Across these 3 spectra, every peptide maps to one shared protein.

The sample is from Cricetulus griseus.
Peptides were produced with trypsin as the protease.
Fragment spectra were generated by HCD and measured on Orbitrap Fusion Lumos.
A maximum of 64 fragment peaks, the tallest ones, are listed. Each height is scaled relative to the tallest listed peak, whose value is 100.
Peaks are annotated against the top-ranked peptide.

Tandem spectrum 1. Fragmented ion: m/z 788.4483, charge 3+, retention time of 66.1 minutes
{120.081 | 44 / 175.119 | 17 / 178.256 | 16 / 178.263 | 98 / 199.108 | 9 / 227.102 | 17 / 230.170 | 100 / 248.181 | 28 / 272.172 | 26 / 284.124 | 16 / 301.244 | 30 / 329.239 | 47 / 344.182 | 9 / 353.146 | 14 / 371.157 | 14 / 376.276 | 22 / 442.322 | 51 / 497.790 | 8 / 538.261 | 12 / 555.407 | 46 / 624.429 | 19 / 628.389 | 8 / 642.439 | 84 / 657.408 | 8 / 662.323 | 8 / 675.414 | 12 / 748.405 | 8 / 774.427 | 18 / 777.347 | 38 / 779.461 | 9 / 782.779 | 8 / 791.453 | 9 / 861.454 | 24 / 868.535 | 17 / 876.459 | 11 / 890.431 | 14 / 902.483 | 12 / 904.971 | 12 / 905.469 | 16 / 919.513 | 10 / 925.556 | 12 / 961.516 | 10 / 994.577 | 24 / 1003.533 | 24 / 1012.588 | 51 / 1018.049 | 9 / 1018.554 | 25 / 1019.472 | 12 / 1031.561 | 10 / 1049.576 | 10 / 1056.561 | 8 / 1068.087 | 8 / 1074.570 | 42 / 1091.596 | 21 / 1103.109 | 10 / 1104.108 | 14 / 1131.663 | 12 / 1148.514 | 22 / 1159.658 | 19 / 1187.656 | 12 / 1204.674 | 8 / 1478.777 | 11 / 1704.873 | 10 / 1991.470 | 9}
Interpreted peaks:
ion	m/z
immonium F	120.081
y(1)	175.119
int(PE-CO)	199.108
int(PE)	227.102
whole tag	230.170
y(2)	272.172
int(PEG)	284.124
a(1)	301.244
b(1)	329.239
int(SPEG)	371.157
b(2)	442.322
b(3)	555.407
b(4)-H2O	624.429
y(5)	628.389
b(4)	642.439
y(13)^2+	748.405
y(6)-NH3	774.427
parent-NH3^3+	782.779
y(6)	791.453
y(15)^2+	861.454
b(6)	868.535
y(7)-NH3	902.483
y(16)^2+	904.971
y(16)^2+ 13C	905.469
y(7)	919.513
b(7)	925.556
y(17)^2+	961.516
b(8)-H2O	994.577
y(8)-NH3	1003.533
b(8)	1012.588
y(18)^2+	1018.049
y(9)-NH3	1074.570
y(9)	1091.596
a(9)	1131.663
b(9)	1159.658
y(10)-NH3	1187.656
y(10)	1204.674
y(13)-NH3	1478.777
y(15)-NH3	1704.873
Peptide: (tmt)-VILSPEGSFIATQYSLRPR
Estimated probability: 0.99

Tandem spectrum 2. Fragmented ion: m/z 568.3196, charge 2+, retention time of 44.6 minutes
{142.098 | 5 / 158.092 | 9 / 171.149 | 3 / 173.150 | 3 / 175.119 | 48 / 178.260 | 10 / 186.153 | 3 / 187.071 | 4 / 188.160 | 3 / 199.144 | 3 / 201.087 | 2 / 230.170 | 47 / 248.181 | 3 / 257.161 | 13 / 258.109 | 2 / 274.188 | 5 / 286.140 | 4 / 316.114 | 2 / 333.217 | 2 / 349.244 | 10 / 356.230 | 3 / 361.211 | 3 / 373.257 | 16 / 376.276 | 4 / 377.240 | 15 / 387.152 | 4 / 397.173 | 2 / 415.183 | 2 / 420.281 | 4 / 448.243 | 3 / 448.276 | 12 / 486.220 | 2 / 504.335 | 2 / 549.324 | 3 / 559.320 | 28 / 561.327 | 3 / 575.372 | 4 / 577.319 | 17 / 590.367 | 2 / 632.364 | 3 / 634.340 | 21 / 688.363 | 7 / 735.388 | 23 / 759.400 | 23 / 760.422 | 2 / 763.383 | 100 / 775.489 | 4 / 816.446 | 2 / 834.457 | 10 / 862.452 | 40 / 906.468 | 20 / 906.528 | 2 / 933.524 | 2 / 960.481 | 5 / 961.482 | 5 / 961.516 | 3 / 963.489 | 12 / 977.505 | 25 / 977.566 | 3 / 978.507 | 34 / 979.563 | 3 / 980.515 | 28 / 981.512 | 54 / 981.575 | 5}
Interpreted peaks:
ion	m/z
y(1)-NH3	158.092
int(VV-CO)	171.149
y(1)	175.119
int(EG)	187.071
int(VV)	199.144
int(AE)	201.087
whole tag	230.170
y(2)-NH3	257.161
int(AEG)	258.109
y(2)	274.188
int(GEV)	286.140
int(EGE)	316.114
a(1)	349.244
y(3)-NH3	356.230
y(3)	373.257
b(1)	377.240
int(AEGE)	387.152
int(EGEV)	415.183
a(2)	420.281
b(2)	448.276
a(3)	549.324
y(5)	559.320
b(3)	577.319
b(4)	634.340
y(6)	688.363
a(5)	735.388
y(7)	759.400
b(5)	763.383
a(6)	834.457
b(6)	862.452
a(7)	933.524
b(7)	961.516
Peptide: (tmt)-FAEGEVVR
Estimated probability: 0.99

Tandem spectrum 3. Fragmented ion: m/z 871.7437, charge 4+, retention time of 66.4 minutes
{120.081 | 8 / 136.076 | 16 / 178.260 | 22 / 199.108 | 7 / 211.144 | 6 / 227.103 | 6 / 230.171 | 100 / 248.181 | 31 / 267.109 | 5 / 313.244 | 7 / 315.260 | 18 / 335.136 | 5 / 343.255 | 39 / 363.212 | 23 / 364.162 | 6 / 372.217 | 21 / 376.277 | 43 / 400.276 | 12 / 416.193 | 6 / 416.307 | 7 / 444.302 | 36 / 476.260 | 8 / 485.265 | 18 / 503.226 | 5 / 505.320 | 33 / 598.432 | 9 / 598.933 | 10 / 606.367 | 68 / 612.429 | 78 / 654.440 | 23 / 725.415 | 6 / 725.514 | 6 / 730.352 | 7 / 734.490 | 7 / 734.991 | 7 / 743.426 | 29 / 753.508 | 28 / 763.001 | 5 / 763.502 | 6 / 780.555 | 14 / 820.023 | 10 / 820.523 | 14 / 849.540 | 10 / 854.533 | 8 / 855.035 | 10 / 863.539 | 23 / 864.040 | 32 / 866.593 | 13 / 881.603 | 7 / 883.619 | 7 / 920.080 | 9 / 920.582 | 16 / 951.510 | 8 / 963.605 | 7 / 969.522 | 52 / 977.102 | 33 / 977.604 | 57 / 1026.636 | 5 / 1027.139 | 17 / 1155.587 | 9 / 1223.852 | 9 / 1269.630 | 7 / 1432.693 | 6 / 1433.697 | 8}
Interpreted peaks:
ion	m/z
immonium F	120.081
immonium Y	136.076
int(TP)	199.108
int(PL)	211.144
int(EP)	227.103
whole tag	230.171
int(EH)	267.109
a(1)	315.260
int(YNG)	335.136
b(1)	343.255
y(4)-H2O^2+	363.212
int(PEH)	364.162
y(4)^2+	372.217
y(1)	376.277
int(PFGN)	416.193
a(2)	416.307
b(2)	444.302
y(6)-H2O^2+	476.260
y(6)^2+	485.265
int(PFGNS)	503.226
y(2)	505.320
y(3)	606.367
b(7)^2+	612.429
b(4)	654.440
y(4)-H2O	725.415
a(5)	725.514
b(9)^2+	734.490
b(9)^2+ 13C	734.991
y(4)	743.426
b(5)	753.508
b(10)^2+	763.001
b(10)^2+ 13C	763.502
int(PLVLK(tmt))	780.555
b(11)^2+	820.023
b(11)^2+ 13C	820.523
b(12)-H2O^2+	854.533
b(12)-H2O^2+ 13C	855.035
b(12)^2+	863.539
b(12)^2+ 13C	864.040
b(6)	866.593
b(13)^2+	920.080
b(13)^2+ 13C	920.582
y(6)-H2O	951.510
y(6)	969.522
b(14)^2+	977.102
b(14)^2+ 13C	977.604
b(15)^2+	1026.636
y(8)	1155.587
b(7)	1223.852
y(9)	1269.630
y(10)	1432.693
y(10) 13C	1433.697
Peptide: (tmt)-LTPLVLK(tmt)PFGNSINVYNGEPEHTEK(tmt)
Estimated probability: 0.99

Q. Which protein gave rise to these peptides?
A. Delta(14)-sterol reductase LBR (Lbr, G3GRA0).

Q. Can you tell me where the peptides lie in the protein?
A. FAEGEVVR (6-13), LTPLVLKPFGNSINVYNGEPEHTEK (120-144), VILSPEGSFIATQYSLRPR (156-174).

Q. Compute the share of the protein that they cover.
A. 8% coverage, from 52 of 619 residues.